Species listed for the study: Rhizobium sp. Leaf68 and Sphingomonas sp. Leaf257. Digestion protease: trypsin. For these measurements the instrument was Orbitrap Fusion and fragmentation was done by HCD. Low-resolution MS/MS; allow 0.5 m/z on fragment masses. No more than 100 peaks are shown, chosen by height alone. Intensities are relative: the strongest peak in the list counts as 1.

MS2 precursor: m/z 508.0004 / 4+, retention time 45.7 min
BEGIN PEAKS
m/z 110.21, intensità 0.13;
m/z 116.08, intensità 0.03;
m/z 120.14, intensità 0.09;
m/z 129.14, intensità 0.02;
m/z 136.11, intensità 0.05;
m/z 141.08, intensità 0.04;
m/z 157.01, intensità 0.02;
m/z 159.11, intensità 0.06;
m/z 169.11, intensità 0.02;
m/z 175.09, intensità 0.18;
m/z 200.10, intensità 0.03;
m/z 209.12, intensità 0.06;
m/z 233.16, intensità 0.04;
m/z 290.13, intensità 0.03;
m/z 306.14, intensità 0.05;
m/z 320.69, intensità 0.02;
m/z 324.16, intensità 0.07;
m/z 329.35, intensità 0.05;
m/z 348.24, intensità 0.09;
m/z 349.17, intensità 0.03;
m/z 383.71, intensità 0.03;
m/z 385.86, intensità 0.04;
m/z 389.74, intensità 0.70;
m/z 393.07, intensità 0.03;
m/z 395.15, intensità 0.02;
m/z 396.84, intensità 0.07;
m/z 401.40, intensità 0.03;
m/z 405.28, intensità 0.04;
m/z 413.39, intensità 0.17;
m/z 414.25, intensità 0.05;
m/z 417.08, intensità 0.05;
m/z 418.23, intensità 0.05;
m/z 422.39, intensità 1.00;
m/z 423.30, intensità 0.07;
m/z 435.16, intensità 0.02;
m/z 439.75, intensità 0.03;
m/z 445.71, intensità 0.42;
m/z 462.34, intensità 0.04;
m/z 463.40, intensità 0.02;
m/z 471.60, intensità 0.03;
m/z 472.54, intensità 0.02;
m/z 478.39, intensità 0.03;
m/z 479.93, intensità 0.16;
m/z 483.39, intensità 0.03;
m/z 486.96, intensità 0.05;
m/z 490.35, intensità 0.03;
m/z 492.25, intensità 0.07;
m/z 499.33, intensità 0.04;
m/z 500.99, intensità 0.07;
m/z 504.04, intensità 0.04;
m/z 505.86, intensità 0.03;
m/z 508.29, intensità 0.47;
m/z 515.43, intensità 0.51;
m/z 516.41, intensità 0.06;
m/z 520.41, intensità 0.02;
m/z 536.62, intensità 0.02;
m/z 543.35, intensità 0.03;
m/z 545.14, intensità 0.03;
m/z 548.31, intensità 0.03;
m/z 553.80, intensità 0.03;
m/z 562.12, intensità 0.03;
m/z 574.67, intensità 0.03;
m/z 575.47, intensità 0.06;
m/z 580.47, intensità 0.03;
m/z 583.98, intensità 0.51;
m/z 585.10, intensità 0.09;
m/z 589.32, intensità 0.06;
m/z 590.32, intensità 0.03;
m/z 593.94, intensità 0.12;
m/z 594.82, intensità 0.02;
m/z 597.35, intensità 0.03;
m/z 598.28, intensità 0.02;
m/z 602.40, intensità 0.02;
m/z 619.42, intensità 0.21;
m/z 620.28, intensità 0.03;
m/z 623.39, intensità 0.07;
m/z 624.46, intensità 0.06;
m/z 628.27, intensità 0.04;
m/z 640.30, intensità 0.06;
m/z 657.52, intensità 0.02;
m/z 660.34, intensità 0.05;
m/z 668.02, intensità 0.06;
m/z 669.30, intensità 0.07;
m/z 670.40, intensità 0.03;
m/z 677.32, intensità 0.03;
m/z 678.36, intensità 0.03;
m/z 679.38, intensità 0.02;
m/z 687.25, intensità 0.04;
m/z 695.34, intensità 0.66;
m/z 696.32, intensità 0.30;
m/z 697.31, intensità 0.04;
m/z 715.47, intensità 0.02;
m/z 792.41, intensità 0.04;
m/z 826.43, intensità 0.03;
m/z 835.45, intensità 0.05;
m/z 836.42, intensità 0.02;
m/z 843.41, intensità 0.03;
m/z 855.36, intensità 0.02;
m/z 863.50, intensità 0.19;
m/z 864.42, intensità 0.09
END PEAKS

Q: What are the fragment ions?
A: 422.39 is y6++, 389.74 is y9+++, 695.34 is b5, 583.98 is y9++, 515.43 is y8++, 445.71 is y11+++, 696.32 is b5 isotope, 619.42 is y10++, 863.50 is b7, 175.09 is y1, 413.39 is y10+++ or y6-H2O++, 479.93 is y7++, 110.21 is immonium H, 593.94 is b10++, 864.42 is b7 isotope, 348.24 is b5++, 120.14 is immonium F, 159.11 is immonium W, 136.11 is immonium Y, 290.13 is y2, 843.41 is y6

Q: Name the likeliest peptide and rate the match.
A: {"FLRYDPAHADWPNRDR": 0.99}

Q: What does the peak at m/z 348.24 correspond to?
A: At m/z 348.24 the ion is b5++, which denotes the first 5 residues (FLRYD), charge 2+.

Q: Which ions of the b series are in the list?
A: b5, b7 and b10.